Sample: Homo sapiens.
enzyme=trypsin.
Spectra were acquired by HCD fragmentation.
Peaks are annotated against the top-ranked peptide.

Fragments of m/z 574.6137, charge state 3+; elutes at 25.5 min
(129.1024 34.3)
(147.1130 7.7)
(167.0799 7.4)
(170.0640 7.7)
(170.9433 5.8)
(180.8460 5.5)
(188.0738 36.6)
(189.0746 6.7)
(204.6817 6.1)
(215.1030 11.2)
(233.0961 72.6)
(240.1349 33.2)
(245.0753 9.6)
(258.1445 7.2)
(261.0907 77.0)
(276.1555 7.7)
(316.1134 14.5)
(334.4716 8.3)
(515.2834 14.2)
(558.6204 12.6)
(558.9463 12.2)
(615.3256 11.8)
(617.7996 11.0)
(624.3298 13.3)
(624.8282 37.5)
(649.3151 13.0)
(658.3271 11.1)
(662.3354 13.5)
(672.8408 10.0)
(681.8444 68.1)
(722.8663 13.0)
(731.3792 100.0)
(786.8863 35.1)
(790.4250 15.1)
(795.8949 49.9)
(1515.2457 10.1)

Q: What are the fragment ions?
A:
y(12)^2: 731.3792
b(2): 261.0907
a(2): 233.0961
y(11)^2: 681.8444
y(13)^2: 795.8949
y(13)-H2O^2: 786.8863
y(1)-H2O: 129.1024
y(6): 790.4250
int. DEA: 316.1134
y(4)-H2O: 515.2834
y(5): 662.3354
y(10)^2: 624.3298
y(12)-NH3^2: 722.8663
y(10)-H2O^2: 615.3256
int. VD: 215.1030
y(11)-H2O^2: 672.8408
int. DE: 245.0753
y(2): 276.1555
y(1): 147.1130
y(2)-H2O: 258.1445

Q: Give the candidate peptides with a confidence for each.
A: MEVDEAEKKEEKEK - 99%

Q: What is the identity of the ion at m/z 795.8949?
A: Peak m/z 795.8949 -> y(13)^2: the last 13 residues (EVDEAEKKEEKEK), charge 2+.

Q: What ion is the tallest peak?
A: Peak at m/z 731.3792, assigned y(12)^2: the last 12 residues (VDEAEKKEEKEK), charge 2+.

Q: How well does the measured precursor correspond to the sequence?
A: The error is +0.2 ppm relative to the theoretical m/z of 574.6136.